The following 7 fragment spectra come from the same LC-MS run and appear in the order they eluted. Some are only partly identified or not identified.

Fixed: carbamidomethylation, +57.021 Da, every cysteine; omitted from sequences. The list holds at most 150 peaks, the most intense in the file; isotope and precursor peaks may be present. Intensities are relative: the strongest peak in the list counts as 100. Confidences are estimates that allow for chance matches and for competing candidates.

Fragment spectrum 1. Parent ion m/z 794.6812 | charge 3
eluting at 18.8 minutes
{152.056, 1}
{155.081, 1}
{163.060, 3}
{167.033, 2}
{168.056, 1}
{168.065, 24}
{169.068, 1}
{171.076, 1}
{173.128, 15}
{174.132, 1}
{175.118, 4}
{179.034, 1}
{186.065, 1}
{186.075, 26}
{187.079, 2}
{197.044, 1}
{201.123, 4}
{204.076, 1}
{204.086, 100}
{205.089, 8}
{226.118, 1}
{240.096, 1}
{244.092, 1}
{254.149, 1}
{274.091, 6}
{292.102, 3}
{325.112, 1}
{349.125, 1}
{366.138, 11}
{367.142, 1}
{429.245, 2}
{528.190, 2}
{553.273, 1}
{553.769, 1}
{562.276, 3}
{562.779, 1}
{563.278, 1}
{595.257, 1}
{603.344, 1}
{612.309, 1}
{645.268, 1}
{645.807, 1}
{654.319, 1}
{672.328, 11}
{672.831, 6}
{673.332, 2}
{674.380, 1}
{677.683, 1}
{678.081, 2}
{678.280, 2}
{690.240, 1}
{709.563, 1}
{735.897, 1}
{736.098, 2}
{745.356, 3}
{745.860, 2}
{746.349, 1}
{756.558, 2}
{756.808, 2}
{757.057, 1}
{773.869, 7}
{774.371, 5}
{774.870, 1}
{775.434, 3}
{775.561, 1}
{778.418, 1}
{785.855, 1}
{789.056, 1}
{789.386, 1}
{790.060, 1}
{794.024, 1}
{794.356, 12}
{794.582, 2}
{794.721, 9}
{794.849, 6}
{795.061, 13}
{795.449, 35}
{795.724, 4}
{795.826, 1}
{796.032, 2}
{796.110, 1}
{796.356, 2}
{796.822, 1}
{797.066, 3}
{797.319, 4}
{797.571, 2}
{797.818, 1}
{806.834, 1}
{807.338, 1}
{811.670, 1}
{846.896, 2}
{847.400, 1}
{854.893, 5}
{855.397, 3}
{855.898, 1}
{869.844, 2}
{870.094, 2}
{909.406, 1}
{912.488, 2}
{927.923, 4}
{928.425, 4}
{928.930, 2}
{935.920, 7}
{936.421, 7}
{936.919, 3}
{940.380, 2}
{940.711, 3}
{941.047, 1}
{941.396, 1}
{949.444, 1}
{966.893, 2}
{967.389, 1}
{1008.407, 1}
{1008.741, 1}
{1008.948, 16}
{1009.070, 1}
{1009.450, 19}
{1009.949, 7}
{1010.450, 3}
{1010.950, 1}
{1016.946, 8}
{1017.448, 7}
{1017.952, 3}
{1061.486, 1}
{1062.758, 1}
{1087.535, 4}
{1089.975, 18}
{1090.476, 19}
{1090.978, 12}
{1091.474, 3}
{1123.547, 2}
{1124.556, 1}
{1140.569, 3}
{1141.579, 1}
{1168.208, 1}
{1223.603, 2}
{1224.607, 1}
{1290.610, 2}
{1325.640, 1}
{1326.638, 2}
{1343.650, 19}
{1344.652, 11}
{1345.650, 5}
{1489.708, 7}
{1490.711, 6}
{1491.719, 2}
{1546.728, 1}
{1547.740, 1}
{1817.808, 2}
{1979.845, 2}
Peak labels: 204.086 (HexNAc), 186.075 (HexNAc-H2O), 168.065 (HexNAc-2H2O), 1343.650 (Y1), 173.128 (int SI-CO), 672.328 (Y1 2+), 1344.652 (Y1 M+1), 366.138 (HexHexNAc), 1016.946 (Y5 2+), 205.089 (HexNAc M+1), 935.920 (Y4 2+), 936.421 (Y4 2+ M+1), 1489.708 (Y1+Fuc), 1017.448 (Y5 2+ M+1), 773.869 (Y2 2+), 672.831 (Y1 2+ M+1), 1490.711 (Y1+Fuc M+1), 1345.650 (Y1 M+2), 854.893 (Y3 2+), 774.371 (Y2 2+ M+1), 175.118 (y1), 201.123 (int SI), 936.919 (Y4 2+ M+2), 1017.952 (Y5 2+ M+2), 855.397 (Y3 2+ M+1), 1140.569 (Y0), 745.356 (Y1+Fuc 2+), 775.434 (y7), 528.190 (Hex2HexNAc), 912.488 (y8), 1491.719 (Y1+Fuc M+2), 673.332 (Y1 2+ M+2), 187.079 (HexNAc-H2O M+1), 745.860 (Y1+Fuc 2+ M+1), 846.896 (Y2+Fuc 2+), 169.068 (HexNAc-2H2O M+1), 1141.579 (Y0 M+1), 1546.728 (Y2), 847.400 (Y2+Fuc 2+ M+1), 674.380 (y6), 174.132 (int SI-CO M+1), 349.125 (b3-NH3), 1547.740 (Y2 M+1), 367.142 (HexHexNAc M+1), 774.870 (Y2 2+ M+2), 855.898 (Y3 2+ M+2)
Ranking:
  NNHTASILDR plus an N-glycan near 1241 Da; its composition is open: 0.90

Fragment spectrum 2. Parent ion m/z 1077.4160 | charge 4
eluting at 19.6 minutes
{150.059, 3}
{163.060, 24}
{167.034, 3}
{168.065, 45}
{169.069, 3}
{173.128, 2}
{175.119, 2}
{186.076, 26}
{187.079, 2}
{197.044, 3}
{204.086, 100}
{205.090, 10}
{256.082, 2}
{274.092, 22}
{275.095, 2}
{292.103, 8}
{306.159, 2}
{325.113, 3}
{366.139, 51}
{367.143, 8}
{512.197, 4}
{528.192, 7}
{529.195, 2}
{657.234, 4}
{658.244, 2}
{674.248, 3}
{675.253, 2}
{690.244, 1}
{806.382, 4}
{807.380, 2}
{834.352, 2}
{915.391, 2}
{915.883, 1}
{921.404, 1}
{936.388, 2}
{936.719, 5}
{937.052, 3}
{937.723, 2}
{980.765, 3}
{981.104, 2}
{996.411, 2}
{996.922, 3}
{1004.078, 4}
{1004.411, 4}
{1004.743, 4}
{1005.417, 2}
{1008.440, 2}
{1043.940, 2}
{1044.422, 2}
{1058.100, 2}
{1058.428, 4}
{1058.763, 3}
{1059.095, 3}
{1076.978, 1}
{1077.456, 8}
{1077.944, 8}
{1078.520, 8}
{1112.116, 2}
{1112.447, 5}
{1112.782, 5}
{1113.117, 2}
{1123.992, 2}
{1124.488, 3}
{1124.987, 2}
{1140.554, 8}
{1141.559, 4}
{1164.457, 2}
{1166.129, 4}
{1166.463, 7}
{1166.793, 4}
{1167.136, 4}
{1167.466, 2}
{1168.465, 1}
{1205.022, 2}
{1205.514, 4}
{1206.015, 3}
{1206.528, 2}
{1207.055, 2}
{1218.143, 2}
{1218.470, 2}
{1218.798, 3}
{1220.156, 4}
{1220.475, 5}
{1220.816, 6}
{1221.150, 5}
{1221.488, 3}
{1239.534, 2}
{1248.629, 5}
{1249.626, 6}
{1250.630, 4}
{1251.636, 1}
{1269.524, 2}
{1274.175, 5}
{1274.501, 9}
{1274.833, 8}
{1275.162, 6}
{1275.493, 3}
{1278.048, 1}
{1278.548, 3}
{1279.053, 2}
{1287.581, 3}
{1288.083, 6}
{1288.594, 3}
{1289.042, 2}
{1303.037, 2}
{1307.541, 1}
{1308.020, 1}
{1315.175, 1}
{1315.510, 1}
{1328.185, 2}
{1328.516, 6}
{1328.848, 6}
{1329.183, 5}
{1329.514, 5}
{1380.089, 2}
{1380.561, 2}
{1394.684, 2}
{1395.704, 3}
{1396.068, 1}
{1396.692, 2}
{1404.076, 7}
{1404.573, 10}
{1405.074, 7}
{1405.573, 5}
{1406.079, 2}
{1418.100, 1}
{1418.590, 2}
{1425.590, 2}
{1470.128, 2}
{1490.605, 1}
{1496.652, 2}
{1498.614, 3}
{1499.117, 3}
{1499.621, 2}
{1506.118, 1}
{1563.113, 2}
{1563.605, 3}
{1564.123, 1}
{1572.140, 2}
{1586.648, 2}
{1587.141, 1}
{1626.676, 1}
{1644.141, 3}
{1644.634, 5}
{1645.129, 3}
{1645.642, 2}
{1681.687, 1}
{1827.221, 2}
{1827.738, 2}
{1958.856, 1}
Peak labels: 204.086 (HexNAc), 366.139 (HexHexNAc), 168.065 (HexNAc-2H2O), 186.076 (HexNAc-H2O), 1404.573 (Y1 2+ M+1), 205.090 (HexNAc M+1), 292.103 (b5-NH3 2+), 367.143 (HexHexNAc M+1), 1405.074 (Y1 2+ M+2), 528.192 (Hex2HexNAc), 1166.463 (Y5 3+ M+1), 1404.076 (Y1 2+), 936.719 (Y1 3+ M+1), 1112.782 (Y4 3+ M+2), 1112.447 (Y4 3+ M+1), 1405.573 (Y1 2+ M+3), 806.382 (y7), 1166.793 (Y5 3+ M+2), 1058.428 (Y3 3+ M+1), 1167.136 (Y5 3+ M+3), 1004.743 (Y2 3+ M+2), 1004.411 (Y2 3+ M+1), 1166.129 (Y5 3+), 1004.078 (Y2 3+), 1058.763 (Y3 3+ M+2), 169.069 (HexNAc-2H2O M+1), 1059.095 (Y3 3+ M+3), 937.052 (Y1 3+ M+2), 1112.116 (Y4 3+), 807.380 (y7 M+1), 936.388 (Y1 3+), 306.159 (y2), 175.119 (y1), 529.195 (Hex2HexNAc M+1), 187.079 (HexNAc-H2O M+1), 1113.117 (Y4 3+ M+3), 1008.440 (y9), 1496.652 (y14), 1058.100 (Y3 3+), 1586.648 (Y3 2+), 1269.524 (y11), 921.404 (y8), 1587.141 (Y3 2+ M+1)
Ranking:
  HSNCTHQQDAGVTCSDGSNLEMR with an N-glycan of about 1703 Da, composition not settled: 0.90

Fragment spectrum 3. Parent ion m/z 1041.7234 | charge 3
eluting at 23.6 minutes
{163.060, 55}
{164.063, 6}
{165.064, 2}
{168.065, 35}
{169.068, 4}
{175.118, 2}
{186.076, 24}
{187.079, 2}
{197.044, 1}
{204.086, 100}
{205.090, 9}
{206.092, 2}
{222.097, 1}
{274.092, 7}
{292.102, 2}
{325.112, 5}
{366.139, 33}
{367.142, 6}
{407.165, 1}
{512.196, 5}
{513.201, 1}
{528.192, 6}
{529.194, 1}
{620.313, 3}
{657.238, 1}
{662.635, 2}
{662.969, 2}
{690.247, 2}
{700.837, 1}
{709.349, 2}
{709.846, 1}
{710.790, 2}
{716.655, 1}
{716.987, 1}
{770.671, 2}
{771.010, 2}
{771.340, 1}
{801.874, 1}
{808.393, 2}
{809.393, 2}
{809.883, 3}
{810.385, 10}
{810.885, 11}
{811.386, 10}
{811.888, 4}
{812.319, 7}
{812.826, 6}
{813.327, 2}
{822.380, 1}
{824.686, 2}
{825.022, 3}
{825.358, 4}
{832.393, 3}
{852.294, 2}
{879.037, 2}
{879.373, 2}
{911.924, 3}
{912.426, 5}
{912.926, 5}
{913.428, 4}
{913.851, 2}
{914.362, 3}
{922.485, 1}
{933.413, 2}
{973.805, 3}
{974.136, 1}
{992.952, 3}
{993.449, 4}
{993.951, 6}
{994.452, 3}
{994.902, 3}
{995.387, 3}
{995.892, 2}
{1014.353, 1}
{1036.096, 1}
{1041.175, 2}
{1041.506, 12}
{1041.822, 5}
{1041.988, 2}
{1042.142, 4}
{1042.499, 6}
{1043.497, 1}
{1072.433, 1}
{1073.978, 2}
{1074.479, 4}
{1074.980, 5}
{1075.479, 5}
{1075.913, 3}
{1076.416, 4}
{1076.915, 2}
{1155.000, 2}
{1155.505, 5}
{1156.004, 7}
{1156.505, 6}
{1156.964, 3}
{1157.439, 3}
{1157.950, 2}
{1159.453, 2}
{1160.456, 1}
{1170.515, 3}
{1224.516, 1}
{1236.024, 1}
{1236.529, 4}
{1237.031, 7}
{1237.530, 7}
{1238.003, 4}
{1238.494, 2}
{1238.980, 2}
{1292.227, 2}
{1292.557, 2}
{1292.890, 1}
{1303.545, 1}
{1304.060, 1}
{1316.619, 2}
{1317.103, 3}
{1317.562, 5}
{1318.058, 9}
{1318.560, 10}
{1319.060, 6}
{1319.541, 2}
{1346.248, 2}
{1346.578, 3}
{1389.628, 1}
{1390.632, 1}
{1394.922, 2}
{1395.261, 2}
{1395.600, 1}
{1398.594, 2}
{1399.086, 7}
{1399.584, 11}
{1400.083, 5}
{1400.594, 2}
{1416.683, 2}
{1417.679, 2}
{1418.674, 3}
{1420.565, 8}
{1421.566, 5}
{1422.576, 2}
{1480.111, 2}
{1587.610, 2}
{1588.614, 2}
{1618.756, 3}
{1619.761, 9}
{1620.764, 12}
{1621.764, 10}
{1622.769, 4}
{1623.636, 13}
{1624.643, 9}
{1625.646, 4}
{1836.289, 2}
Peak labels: no ion series assigned
Ranking: none found

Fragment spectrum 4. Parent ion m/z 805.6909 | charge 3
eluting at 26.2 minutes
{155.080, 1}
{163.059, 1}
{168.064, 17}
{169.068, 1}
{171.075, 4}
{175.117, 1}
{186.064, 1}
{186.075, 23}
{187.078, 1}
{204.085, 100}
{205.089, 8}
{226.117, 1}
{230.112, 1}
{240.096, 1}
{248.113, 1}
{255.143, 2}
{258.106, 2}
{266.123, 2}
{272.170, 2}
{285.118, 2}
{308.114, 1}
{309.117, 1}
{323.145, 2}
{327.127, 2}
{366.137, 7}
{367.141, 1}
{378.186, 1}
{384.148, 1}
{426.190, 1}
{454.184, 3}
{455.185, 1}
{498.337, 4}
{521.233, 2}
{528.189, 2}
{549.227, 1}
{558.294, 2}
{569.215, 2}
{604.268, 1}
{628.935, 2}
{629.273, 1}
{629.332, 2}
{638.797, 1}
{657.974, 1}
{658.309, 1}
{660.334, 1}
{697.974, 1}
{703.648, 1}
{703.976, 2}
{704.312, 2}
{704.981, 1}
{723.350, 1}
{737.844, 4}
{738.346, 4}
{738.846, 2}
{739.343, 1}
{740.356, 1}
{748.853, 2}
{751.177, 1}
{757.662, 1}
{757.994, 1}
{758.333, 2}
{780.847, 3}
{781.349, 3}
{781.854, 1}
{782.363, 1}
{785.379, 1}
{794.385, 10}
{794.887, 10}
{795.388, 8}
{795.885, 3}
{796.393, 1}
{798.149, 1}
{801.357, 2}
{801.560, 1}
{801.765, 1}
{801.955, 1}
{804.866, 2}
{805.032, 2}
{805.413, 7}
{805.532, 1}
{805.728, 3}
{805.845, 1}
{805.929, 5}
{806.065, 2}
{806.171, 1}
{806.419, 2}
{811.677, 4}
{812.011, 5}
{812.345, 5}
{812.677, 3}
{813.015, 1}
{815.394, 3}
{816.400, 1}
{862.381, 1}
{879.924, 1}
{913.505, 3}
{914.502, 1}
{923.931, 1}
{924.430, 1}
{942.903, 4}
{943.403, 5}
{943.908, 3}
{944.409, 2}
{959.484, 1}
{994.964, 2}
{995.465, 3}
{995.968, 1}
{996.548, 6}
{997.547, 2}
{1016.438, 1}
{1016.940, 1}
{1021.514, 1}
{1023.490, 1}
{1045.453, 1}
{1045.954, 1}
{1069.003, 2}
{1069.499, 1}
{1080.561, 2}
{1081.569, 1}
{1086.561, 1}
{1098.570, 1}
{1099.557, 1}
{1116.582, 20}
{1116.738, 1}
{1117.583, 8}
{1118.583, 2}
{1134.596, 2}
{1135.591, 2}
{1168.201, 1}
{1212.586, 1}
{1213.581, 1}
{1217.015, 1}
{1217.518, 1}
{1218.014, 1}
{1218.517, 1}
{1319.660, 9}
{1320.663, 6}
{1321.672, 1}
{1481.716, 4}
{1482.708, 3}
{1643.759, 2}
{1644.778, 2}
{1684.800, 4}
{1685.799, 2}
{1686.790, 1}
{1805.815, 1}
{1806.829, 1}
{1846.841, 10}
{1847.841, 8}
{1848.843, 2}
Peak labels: 204.085 (HexNAc), 186.075 (HexNAc-H2O), 1116.582 (Y1), 168.064 (HexNAc-2H2O), 1319.660 (Y2), 1117.583 (Y1 M+1), 205.089 (HexNAc M+1), 366.137 (HexHexNAc), 1320.663 (Y2 M+1), 498.337 (y4), 1481.716 (Y3), 913.505 (Y0), 1482.708 (Y3 M+1), 272.170 (y2), 1118.583 (Y1 M+2), 1643.759 (Y4), 255.143 (y2-NH3), 528.189 (Hex2HexNAc), 187.078 (HexNAc-H2O M+1), 175.117 (y1), 1805.815 (Y5), 1321.672 (Y2 M+2), 914.502 (Y0 M+1), 1806.829 (Y5 M+1), 169.068 (HexNAc-2H2O M+1), 367.141 (HexHexNAc M+1)
Ranking:
  N(HexNAc5Hex3)VSDIIPR: 0.90
Elemental formula: C97H163N17O53 | Order taken from the database: N1-D4

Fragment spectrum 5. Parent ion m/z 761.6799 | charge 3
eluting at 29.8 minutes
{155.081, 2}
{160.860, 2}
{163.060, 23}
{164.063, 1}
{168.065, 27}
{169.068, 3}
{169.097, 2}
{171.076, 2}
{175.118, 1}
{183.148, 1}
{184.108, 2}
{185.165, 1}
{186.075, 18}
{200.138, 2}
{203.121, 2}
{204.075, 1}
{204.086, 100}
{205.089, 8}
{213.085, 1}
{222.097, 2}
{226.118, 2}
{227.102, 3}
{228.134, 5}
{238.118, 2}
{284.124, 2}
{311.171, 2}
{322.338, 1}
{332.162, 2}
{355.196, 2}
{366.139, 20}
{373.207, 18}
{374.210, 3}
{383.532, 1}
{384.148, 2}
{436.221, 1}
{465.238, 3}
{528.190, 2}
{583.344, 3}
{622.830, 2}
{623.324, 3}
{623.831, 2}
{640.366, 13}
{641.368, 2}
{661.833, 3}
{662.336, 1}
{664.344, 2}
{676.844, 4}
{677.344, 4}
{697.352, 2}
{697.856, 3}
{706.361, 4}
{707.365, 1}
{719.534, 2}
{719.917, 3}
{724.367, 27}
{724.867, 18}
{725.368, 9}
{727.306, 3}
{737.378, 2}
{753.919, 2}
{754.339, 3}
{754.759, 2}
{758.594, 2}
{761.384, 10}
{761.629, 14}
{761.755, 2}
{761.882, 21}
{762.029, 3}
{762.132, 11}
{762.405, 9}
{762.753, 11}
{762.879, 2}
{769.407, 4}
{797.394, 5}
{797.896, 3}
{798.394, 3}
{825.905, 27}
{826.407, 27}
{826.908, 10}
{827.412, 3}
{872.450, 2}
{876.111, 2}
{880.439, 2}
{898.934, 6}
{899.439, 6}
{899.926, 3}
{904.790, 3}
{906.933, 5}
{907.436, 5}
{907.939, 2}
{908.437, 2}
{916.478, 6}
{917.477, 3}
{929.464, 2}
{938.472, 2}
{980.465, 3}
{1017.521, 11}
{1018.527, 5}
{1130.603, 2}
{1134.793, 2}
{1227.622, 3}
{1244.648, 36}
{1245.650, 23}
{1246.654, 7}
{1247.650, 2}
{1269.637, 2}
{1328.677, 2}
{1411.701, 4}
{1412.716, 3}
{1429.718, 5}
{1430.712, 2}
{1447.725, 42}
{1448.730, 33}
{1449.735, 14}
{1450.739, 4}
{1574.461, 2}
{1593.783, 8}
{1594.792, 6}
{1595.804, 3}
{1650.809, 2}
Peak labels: 204.086 (HexNAc), 1447.725 (Y1), 1244.648 (Y0), 1448.730 (Y1 M+1), 825.905 (Y2 2+), 724.367 (Y1 2+), 826.407 (Y2 2+ M+1), 168.065 (HexNAc-2H2O), 1245.650 (Y0 M+1), 366.139 (HexHexNAc), 186.075 (HexNAc-H2O), 724.867 (Y1 2+ M+1), 373.207 (y3), 1449.735 (Y1 M+2), 640.366 (y6), 1017.521 (y9), 826.908 (Y2 2+ M+2), 725.368 (Y1 2+ M+2), 1593.783 (Y1+Fuc), 205.089 (HexNAc M+1), 1246.654 (Y0 M+2), 898.934 (Y2+Fuc 2+), 916.478 (y8), 1594.792 (Y1+Fuc M+1), 899.439 (Y2+Fuc 2+ M+1), 906.933 (Y3 2+), 228.134 (b2), 1018.527 (y9 M+1), 907.436 (Y3 2+ M+1), 797.394 (Y1+Fuc 2+), 769.407 (y7), 1450.739 (Y1 M+3), 583.344 (y5), 917.477 (y8 M+1), 374.210 (y3 M+1), 827.412 (Y2 2+ M+3), 797.896 (Y1+Fuc 2+ M+1), 1595.804 (Y1+Fuc M+2), 227.102 (int PE), 798.394 (Y1+Fuc 2+ M+2), 169.068 (HexNAc-2H2O M+1), 311.171 (b3-H2O), 200.138 (a2), 528.190 (Hex2HexNAc), 872.450 (b8), 1650.809 (Y2), 641.368 (y6 M+1), 622.830 (Y0 2+), 1130.603 (y10), 907.939 (Y3 2+ M+2), 155.081 (int GP), 908.437 (Y3 2+ M+3), 355.196 (y3-H2O), 1247.650 (Y0 M+3), 284.124 (int EGP)
Ranking:
  N(HexNAc2Hex3Fuc1)LTFEGPLPEK: 0.90
Elemental formula: C97H155N15O47 | Order taken from the database: P7-L8, P9-K11

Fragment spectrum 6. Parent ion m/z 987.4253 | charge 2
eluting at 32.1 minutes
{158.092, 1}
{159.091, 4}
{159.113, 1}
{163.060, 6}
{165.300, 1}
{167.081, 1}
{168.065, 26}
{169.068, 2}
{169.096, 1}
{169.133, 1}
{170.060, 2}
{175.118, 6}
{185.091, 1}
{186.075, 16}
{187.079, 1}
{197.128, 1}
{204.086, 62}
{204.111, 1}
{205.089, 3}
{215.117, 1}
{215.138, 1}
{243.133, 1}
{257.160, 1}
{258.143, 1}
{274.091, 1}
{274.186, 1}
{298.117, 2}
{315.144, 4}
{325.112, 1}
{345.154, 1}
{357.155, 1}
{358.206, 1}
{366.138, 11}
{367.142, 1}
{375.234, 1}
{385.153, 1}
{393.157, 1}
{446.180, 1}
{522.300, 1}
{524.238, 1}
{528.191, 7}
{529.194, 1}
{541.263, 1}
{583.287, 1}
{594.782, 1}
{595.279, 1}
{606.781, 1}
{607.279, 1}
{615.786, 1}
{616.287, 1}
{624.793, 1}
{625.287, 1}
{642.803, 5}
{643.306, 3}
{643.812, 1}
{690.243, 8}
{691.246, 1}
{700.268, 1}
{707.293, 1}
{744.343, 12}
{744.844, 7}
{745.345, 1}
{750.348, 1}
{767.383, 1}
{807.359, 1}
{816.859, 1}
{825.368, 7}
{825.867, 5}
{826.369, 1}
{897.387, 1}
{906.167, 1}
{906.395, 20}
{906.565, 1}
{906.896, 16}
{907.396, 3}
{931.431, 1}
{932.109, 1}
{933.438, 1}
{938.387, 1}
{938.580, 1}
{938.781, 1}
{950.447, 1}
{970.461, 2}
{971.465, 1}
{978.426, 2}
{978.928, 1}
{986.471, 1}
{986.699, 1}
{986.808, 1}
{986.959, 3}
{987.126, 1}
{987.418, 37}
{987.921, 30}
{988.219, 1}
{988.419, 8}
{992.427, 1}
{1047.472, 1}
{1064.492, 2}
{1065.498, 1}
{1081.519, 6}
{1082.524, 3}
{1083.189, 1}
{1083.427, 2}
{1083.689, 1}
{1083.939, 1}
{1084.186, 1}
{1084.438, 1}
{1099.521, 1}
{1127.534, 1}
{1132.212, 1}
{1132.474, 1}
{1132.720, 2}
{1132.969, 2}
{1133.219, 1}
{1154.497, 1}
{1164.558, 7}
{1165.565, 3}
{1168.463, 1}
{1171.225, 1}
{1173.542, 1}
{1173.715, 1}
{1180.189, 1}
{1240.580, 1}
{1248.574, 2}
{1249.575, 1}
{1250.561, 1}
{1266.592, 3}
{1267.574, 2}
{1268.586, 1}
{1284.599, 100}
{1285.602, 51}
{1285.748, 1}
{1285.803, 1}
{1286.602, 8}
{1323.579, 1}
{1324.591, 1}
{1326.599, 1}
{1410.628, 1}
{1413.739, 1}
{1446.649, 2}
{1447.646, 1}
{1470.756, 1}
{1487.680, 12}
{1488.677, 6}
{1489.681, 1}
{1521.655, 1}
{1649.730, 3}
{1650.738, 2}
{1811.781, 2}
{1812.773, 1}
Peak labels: 1284.599 (Y1), 204.086 (HexNAc), 1285.602 (Y1 M+1), 987.418 (prec 2+), 987.921 (prec 2+ M+1), 168.065 (HexNAc-2H2O), 906.395 (Y4 2+), 186.075 (HexNAc-H2O), 906.896 (Y4 2+ M+1), 744.343 (Y2 2+), 1487.680 (Y2), 366.138 (HexHexNAc), 1286.602 (Y1 M+2), 988.419 (prec 2+ M+2), 744.844 (Y2 2+ M+1), 825.368 (Y3 2+), 528.191 (Hex2HexNAc), 175.118 (y1), 1488.677 (Y2 M+1), 1081.519 (Y0), 642.803 (Y1 2+), 825.867 (Y3 2+ M+1), 159.091 (imm W), 315.144 (b2), 907.396 (Y4 2+ M+2), 1082.524 (Y0 M+1), 205.089 (HexNAc M+1), 1649.730 (Y3), 643.306 (Y1 2+ M+1), 1650.738 (Y3 M+1), 169.068 (HexNAc-2H2O M+1), 298.117 (b2-NH3), 1811.781 (Y4), 375.234 (y3), 367.142 (HexHexNAc M+1), 745.345 (Y2 2+ M+2), 1489.681 (Y2 M+2), 529.194 (Hex2HexNAc M+1), 1812.773 (Y4 M+1), 826.369 (Y3 2+ M+2), 187.079 (HexNAc-H2O M+1), 393.157 (int MNF), 643.812 (Y1 2+ M+2)
Ranking:
  WQMN(HexNAc2Hex3)FTVR: 0.90
Elemental formula: C83H128N16O37S | Order taken from the database: W1-Q2, M3-F5, T6-V7

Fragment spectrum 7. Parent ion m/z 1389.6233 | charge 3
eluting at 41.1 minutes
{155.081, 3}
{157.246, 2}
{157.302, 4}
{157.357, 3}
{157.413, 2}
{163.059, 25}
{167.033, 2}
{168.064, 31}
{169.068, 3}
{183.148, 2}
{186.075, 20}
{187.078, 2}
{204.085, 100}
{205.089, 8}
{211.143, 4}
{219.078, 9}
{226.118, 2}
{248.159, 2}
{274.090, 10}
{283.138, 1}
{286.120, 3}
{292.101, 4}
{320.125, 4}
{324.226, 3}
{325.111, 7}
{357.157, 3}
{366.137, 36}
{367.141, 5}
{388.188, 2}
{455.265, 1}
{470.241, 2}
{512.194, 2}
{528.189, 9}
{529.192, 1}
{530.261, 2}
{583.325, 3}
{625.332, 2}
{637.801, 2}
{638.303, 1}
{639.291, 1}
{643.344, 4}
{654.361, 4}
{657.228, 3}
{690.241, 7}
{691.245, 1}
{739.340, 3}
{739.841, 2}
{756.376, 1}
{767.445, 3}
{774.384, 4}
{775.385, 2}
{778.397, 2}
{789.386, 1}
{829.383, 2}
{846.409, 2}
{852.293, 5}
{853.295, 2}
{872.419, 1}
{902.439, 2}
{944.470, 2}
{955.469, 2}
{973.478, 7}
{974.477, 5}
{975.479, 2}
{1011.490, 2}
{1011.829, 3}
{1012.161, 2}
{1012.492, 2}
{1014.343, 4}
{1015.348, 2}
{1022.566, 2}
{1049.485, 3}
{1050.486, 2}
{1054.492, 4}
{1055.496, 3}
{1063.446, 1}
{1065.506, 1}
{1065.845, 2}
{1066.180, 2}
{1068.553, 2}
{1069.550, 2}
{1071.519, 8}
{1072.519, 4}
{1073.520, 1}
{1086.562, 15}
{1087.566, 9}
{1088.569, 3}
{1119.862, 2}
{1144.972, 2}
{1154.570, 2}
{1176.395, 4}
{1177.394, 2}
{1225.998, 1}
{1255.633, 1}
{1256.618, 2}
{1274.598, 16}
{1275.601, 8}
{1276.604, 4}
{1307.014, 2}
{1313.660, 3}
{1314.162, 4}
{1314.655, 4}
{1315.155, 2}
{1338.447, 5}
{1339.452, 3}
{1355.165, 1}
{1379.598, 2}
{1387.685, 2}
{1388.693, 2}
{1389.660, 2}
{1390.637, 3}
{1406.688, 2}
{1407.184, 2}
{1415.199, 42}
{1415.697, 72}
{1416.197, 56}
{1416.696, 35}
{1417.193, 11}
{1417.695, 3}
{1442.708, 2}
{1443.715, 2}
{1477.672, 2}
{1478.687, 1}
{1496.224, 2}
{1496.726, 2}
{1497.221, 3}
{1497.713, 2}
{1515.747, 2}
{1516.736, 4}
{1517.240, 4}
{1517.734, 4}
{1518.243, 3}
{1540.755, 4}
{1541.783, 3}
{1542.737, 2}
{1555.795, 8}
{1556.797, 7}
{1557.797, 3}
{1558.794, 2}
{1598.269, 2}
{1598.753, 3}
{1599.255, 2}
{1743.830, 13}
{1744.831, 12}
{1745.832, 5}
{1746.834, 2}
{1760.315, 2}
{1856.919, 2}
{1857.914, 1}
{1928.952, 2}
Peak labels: 204.085 (HexNAc), 1415.697 (Y1 2+ M+1), 1416.197 (Y1 2+ M+2), 1415.199 (Y1 2+), 366.137 (HexHexNAc), 1416.696 (Y1 2+ M+3), 168.064 (HexNAc-2H2O), 186.075 (HexNAc-H2O), 1086.562 (b10), 1087.566 (b10 M+1), 528.189 (Hex2HexNAc), 219.078 (b2), 1071.519 (y10), 205.089 (HexNAc M+1), 1555.795 (b15), 973.478 (b9), 1556.797 (b15 M+1), 367.141 (HexHexNAc M+1), 974.477 (b9 M+1), 1314.655 (Y0 2+ M+2), 1072.519 (y10 M+1), 1314.162 (Y0 2+ M+1), 1517.734 (Y2 2+ M+2), 1540.755 (y15), 643.344 (b6), 1516.736 (Y2 2+), 1054.492 (y10-NH3), 320.125 (b3), 211.143 (int PL), 654.361 (int PLLMQA), 774.384 (b7), 1517.240 (Y2 2+ M+1), 1557.797 (b15 M+2), 1088.569 (b10 M+2), 357.157 (int PMQ), 1011.829 (Y2 3+ M+1), 324.226 (int PLL), 1313.660 (Y0 2+), 583.325 (int PLLMQ), 155.081 (b2-CH4SO), 1518.243 (Y2 2+ M+3), 1055.496 (y10-NH3 M+1), 286.120 (int PMG), 169.068 (HexNAc-2H2O M+1), 902.439 (b8), 1068.553 (b10-H2O), 470.241 (int PMGAL), 846.409 (y8), 1066.180 (Y3 3+ M+2), 1443.715 (b14 M+1), 1012.161 (Y2 3+ M+2), 1022.566 (b10-CH4SO), 226.118 (int PQ), 1442.708 (b14), 183.148 (int PL-CO), 1011.490 (Y2 3+), 1315.155 (Y0 2+ M+3), 1069.550 (b10-H2O M+1), 1065.845 (Y3 3+ M+1), 187.078 (HexNAc-H2O M+1), 1012.492 (Y2 3+ M+3), 775.385 (b7 M+1), 625.332 (b6-H2O), 975.479 (b9 M+2), 1558.794 (b15 M+3), 829.383 (y8-NH3), 955.469 (b9-H2O), 248.159 (y2), 530.261 (b5), 529.192 (Hex2HexNAc M+1), 789.386 (y7), 283.138 (int PQG), 1065.506 (Y3 3+), 756.376 (b7-H2O), 1255.633 (y12), 639.291 (int PQGPMQ), 455.265 (int PLLM), 1073.520 (y10 M+2)
Ranking:
  M(ox)ATPLLMQALPMGALPQGPMQNATK, glycosylated (about 1541 Da of glycan, composition uncertain): 0.90

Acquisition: Protein cleavage by trypsin. These are HCD spectra.